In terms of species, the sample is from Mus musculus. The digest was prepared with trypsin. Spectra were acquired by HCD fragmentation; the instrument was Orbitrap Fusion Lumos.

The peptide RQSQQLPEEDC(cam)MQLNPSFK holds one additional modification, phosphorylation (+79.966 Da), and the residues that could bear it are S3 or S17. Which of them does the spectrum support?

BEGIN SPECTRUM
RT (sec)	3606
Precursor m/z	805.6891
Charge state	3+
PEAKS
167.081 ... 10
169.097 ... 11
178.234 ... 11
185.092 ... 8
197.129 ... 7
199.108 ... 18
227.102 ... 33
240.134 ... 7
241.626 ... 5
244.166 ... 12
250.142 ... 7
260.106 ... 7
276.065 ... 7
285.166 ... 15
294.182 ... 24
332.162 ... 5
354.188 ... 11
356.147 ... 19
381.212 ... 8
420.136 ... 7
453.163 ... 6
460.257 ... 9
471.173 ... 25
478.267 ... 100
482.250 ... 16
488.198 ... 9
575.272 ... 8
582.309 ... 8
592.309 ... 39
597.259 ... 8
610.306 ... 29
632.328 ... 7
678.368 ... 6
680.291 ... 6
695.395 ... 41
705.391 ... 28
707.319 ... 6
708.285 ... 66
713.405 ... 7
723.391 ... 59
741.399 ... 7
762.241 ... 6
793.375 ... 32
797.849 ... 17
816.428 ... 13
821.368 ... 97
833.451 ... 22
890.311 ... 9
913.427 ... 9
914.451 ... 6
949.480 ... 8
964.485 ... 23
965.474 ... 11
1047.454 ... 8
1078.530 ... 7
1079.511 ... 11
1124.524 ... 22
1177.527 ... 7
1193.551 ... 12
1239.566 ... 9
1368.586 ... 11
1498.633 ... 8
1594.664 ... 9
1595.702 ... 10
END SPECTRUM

S3 bears the modification, and the peptide is RQS(ph)QQLPEEDC(cam)MQLNPSFK. ion(s): y4 at 478.267, b5 at 708.285 and b6 at 821.368 | fits: S3 | does not fit: S17.

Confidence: confident
Assignments: y4 = 478.27 | b6 = 821.37 | b5 = 708.29 | b6-H3PO4 = 723.39 | y5 = 592.31 | internal-PE = 227.10 | a6 = 793.38 | b5-H3PO4 = 610.31 | y6 = 705.39 | internal-PEED = 471.17 | y2 = 294.18 | y8 = 964.49 | y9 = 1124.52 | y7 = 833.45 | internal-PEE = 356.15 | internal-PE-CO = 199.11 | y13²⁺ = 797.85 | b4-H3PO4 = 482.25 | b2 = 285.17 | y7-NH3 = 816.43 | b10-H3PO4 = 1193.55 | b3-H3PO4 = 354.19 | y11 = 1368.59 | internal-PS-H2O = 167.08 | y10 = 1239.57 | y4-H2O = 460.26 | y13 = 1594.66 | internal-PS = 185.09 | b8 = 1047.45 | b8-H3PO4 = 949.48 | y5-NH3 = 575.27 | y3 = 381.21 | b9-H3PO4 = 1078.53 | internal-MQ = 260.11 | internal-C(cam)MQ = 420.14 | internal-DC(cam) = 276.07 | a5 = 680.29 | internal-PEEDC(cam)M = 762.24 | b4-H3PO4²⁺ = 241.63 | internal-PSF = 332.16